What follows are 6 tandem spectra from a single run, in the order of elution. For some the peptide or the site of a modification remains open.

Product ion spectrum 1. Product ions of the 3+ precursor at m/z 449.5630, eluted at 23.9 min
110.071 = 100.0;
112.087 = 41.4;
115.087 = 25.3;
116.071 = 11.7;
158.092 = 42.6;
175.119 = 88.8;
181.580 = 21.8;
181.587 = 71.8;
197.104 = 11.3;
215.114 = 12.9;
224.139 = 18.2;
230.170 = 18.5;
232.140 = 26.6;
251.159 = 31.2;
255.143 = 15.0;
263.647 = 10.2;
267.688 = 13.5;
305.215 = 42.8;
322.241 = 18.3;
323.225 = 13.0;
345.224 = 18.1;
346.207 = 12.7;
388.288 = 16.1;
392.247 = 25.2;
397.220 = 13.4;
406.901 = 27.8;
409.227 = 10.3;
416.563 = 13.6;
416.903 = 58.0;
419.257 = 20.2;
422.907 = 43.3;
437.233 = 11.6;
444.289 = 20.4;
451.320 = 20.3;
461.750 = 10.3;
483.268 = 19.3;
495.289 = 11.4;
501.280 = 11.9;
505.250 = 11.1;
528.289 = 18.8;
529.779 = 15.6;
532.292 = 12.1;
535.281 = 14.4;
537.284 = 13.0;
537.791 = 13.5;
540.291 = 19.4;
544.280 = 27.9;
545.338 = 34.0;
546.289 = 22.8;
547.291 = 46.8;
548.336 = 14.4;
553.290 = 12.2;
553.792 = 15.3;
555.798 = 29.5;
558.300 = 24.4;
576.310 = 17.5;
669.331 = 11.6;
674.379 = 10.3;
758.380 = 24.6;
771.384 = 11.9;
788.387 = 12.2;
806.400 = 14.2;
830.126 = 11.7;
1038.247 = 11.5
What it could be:
  [+304.2071]-RTEGS[+79.9663]SLGR (90%)
  [+304.2071]-RTEGSS[+79.9663]LGR (10%)
Positional isomers that this scan does not fully resolve.
Peak labels (best match): y1+ at 175.119, precursor-H3PO4+++ at 416.903, cleaved tag at 305.215, y1-NH3+ at 158.092, Imm-R-NH3 at 112.087, b2-NH3+ at 545.338, y2+ at 232.140, y6-H3PO4+ at 558.300, y3+ at 345.224, b8-H3PO4++ at 537.791, y2-NH3+ at 215.114, b3++ at 346.207, y8-H3PO4+ at 788.387, y5-H3PO4+ at 501.280, b3-NH3+ at 674.379, b5-H3PO4++ at 409.227

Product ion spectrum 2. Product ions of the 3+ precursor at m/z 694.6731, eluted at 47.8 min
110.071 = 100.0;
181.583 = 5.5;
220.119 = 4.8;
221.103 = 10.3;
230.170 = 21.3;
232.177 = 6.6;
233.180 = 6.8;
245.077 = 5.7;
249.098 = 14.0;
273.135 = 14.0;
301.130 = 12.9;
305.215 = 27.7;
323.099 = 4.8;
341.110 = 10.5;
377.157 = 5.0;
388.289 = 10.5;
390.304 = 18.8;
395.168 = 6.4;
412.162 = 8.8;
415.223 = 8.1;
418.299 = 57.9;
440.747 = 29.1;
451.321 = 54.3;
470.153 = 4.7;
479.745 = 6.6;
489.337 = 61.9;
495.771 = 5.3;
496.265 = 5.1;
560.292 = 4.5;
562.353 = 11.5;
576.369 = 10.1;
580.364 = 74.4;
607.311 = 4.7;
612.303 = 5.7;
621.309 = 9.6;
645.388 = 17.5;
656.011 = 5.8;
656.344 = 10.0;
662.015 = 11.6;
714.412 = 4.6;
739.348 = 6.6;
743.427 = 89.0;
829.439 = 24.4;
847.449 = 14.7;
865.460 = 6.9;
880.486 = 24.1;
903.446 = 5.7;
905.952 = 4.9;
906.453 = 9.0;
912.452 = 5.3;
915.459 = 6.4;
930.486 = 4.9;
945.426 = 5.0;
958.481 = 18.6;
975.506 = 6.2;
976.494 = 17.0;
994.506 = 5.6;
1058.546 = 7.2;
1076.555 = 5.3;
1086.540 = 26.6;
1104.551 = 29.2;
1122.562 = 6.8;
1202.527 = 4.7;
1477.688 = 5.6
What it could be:
  [+304.2071]-IASS[+79.9663]SDEQHYEK[+304.2071] (65%)
  [+304.2071]-IASSS[+79.9663]DEQHYEK[+304.2071] (30%)
Positional isomers that this scan does not fully resolve.
Peak labels (best match): Imm-H at 110.071, y3+ at 743.427, y2+ at 580.364, b2+ at 489.337, b1+ at 418.299, y1+ at 451.321, b8-H3PO4+ at 1104.551, y4++ at 440.747, cleaved tag at 305.215, y4+ at 880.486, a1+ at 390.304, b4-H3PO4+ at 645.388, b7-H3PO4+ at 976.494, b6-H3PO4+ at 847.449, HY-CO internal at 273.135, HY internal at 301.130, precursor-H3PO4+++ at 662.015, y2-H2O+ at 562.353, b3+ at 576.369, b9-H3PO4++ at 621.309, EQH internal at 395.168, DE internal at 245.077, y5-H2O++ at 495.771, y5-NH3++ at 496.265, EQH-H2O internal at 377.157, b6+ at 945.426, b8+ at 1202.527, y6-H2O++ at 560.292

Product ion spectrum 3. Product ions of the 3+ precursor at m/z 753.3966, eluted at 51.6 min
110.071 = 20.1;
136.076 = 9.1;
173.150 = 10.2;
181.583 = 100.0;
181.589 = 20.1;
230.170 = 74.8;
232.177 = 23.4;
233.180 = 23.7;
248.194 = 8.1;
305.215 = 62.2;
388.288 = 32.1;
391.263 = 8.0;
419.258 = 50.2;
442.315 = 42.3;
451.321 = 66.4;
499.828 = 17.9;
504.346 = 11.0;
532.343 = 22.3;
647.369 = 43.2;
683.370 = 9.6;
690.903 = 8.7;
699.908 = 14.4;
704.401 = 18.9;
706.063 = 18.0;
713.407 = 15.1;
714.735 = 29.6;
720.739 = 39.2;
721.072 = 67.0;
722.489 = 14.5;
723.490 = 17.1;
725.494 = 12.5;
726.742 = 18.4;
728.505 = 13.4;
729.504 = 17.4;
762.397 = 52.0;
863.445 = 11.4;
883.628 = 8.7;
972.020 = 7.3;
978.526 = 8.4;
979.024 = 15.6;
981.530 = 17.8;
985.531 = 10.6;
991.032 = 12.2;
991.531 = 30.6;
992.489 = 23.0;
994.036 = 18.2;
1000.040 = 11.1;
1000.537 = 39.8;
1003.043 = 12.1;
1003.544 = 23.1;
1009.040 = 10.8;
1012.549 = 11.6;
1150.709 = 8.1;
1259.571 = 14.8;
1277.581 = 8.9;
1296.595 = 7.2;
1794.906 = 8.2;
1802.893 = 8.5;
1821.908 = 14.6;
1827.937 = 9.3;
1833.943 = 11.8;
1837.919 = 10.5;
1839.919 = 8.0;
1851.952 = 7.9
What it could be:
  [+304.2071]-NIDDTETS[+79.9663]DK[+304.2071]K[+304.2071] (70%)
  [+304.2071]-NIDDTET[+79.9663]SDK[+304.2071]K[+304.2071] (30%)
Positional isomers that this scan does not fully resolve.
Peak labels (best match): precursor-H3PO4+++ M+1 at 721.072, y1+ at 451.321, cleaved tag at 305.215, b4+ at 762.397, b1+ at 419.258, b3+ at 647.369, y2++ at 442.315, precursor-H3PO4+++ at 720.739, b6+ at 992.489, b2+ at 532.343, y3++ at 499.828, y10-H2O+ at 1821.908, y7-H3PO4++ at 699.908, b5+ at 863.445, a2+ at 504.346, b9-H3PO4+ at 1277.581, y2+ at 883.628, y10+ at 1839.919, a1+ at 391.263

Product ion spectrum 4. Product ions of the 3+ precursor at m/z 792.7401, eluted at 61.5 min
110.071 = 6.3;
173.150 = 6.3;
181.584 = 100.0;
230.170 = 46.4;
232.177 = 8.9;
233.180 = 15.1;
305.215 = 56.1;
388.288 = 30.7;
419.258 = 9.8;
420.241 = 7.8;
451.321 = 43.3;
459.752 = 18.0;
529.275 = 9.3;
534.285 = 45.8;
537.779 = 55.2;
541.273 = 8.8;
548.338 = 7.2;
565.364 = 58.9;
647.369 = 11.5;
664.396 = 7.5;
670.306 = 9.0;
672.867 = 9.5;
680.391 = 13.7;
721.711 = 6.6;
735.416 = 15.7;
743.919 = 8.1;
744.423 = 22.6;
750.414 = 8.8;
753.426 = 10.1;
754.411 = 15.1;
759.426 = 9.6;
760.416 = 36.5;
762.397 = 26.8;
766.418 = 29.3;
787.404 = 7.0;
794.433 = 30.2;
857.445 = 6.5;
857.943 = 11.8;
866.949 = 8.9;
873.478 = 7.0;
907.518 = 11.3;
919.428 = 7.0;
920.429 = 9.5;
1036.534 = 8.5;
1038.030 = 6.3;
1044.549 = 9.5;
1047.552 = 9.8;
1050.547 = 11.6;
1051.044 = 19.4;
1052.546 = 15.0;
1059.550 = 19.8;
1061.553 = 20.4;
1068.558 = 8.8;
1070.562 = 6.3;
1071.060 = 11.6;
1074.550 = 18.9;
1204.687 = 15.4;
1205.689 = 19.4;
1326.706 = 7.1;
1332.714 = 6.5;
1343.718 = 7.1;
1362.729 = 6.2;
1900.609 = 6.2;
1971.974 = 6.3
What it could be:
  [+304.2071]-NDIDRSS[+79.9663]PSLINDNK[+304.2071] (85%)
  [+304.2071]-NDIDRS[+79.9663]SPSLINDNK[+304.2071] (10%)
Positional isomers that this scan does not fully resolve.
Peak labels (best match): y2+ at 565.364, cleaved tag at 305.215, b7-H3PO4++ at 537.779, b2+ at 534.285, y1+ at 451.321, y4+ at 794.433, b4+ at 762.397, y8+ M+1 at 1205.689, b7-H3PO4+ at 1074.550, b5++ at 459.752, y8+ at 1204.687, y3+ at 680.391, b13-H3PO4++ M+1 at 857.943, b3+ at 647.369, y5+ at 907.518, b1+ at 419.258, y2-NH3+ at 548.338, b13-H3PO4++ at 857.445

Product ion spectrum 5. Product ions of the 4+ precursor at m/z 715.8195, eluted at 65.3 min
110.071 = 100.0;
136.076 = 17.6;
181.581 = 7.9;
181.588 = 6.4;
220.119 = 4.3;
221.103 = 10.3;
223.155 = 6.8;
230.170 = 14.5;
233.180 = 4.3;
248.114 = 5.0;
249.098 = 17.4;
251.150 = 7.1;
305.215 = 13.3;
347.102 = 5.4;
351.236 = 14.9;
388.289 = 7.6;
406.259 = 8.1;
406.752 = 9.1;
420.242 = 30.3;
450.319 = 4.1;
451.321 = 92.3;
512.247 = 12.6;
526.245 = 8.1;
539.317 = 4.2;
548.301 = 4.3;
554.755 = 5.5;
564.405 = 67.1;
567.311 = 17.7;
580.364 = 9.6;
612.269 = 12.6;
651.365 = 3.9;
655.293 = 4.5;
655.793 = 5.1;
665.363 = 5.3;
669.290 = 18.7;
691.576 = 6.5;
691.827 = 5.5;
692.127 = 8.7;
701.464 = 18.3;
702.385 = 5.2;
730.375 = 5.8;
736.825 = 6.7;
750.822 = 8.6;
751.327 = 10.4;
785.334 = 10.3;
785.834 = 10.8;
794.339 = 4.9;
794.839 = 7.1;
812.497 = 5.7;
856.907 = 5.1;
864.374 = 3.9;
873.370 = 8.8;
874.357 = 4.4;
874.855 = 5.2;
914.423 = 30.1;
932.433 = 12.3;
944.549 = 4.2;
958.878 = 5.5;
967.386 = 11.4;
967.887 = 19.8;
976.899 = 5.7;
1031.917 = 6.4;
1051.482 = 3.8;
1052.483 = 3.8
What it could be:
  [+304.2071]-DFYS[+79.9663]DHGDNYSC[+57.0215]ADQHLK[+304.2071] (99%)
Peak labels: Imm-H at 110.071, y1+ at 451.321, y2+ at 564.405, b1+ at 420.242, b5-H3PO4+ at 914.423, b14-H3PO4++ M+1 at 967.887, b9-H3PO4++ at 669.290, y3+ at 701.464, b2+ at 567.311, Imm-Y at 136.076, y3++ at 351.236, cleaved tag at 305.215, b8-H3PO4++ at 612.269, b14-H3PO4++ at 967.386, b10-H3PO4++ M+1 at 751.327, y4-NH3++ at 406.752, b10-H3PO4++ at 750.822, b6-H3PO4++ at 526.245, HL internal at 251.150, b11-H3PO4++ M+1 at 794.839, HL-CO internal at 223.155, b3+ at 730.375, y4-NH3+ at 812.497, b7-H3PO4++ at 554.755, C[+57.0215]AD internal at 347.102, b12-H3PO4++ M+1 at 874.855, a3+ at 702.385, b11-H3PO4++ at 794.339, b12-H3PO4++ at 874.357, y5+ at 944.549, a2+ at 539.317, b6-H3PO4+ M+1 at 1052.483, b6-H3PO4+ at 1051.482

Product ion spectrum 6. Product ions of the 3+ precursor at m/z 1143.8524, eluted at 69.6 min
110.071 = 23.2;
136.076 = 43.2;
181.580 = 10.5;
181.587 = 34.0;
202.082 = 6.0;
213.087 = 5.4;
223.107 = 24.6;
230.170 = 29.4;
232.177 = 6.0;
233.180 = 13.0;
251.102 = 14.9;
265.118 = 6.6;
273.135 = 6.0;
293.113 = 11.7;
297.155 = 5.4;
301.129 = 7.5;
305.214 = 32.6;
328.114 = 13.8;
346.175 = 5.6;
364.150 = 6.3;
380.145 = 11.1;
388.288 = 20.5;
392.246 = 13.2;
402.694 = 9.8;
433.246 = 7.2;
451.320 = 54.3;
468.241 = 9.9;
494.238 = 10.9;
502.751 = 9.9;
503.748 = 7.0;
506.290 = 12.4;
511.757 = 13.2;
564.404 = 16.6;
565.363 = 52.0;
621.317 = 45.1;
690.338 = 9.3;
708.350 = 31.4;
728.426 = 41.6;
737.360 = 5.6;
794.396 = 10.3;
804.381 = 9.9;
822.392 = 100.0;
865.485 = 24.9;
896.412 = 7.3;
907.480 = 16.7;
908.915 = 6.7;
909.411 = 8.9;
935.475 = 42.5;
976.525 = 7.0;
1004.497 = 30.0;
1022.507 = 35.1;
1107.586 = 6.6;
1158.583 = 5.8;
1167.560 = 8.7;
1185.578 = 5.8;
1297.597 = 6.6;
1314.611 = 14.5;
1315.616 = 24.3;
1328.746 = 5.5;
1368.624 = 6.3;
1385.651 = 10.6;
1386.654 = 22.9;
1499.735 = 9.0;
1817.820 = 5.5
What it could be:
  [+304.2071]-SNDSNISYEALPDDTS[+79.9663]NDNQHYNK[+304.2071] (55%)
  [+304.2071]-SNDSNISYEALPDDT[+79.9663]SNDNQHYNK[+304.2071] (40%)
Positional isomers that this scan does not fully resolve.
Peak labels (best match): b5+ at 822.392, y1+ at 451.320, y2+ at 565.363, b3+ at 621.317, Imm-Y at 136.076, b6+ at 935.475, y3+ at 728.426, b7+ at 1022.507, cleaved tag at 305.214, b4+ at 708.350, b7-H2O+ at 1004.497, y4+ at 865.485, SY-CO internal at 223.107, Imm-H at 110.071, a6+ at 907.480, SY internal at 251.102, b9+ at 1314.611, PDD internal at 328.114, b1+ at 392.246, b2+ at 506.290, YE internal at 293.113, SYE internal at 380.145, b10+ at 1385.651, a5+ at 794.396, b5-H2O+ at 804.381, b4-H2O+ at 690.338, b8-H2O+ at 1167.560, HY internal at 301.129, y4++ at 433.246, y5-NH3+ at 976.525, YE-CO internal at 265.118, y6+ at 1107.586, b9-NH3+ at 1297.597, YEA internal at 364.150, b10-NH3+ at 1368.624, HY-CO internal at 273.135, SN internal at 202.082, b8+ at 1185.578, PD internal at 213.087

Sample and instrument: The specimen is from Plasmodium falciparum 3D7. Conditions of this sample: strain: 3D7; material: schizonts; treatment: compound 2 for 2 h then washout for 15 min; extract: phosphopeptides (SMOAC TiO2 and Fe-NTA), high pH reversed-phase fraction; tmt mix: PKG-GFP control, pkg T695A and pkg T695E lines (rapamycin treated), 3 biological x 2 technical replicates; fraction: 4. The digesting enzyme was trypsin. Recorded with HCD fragmentation (instrument: Orbitrap Eclipse).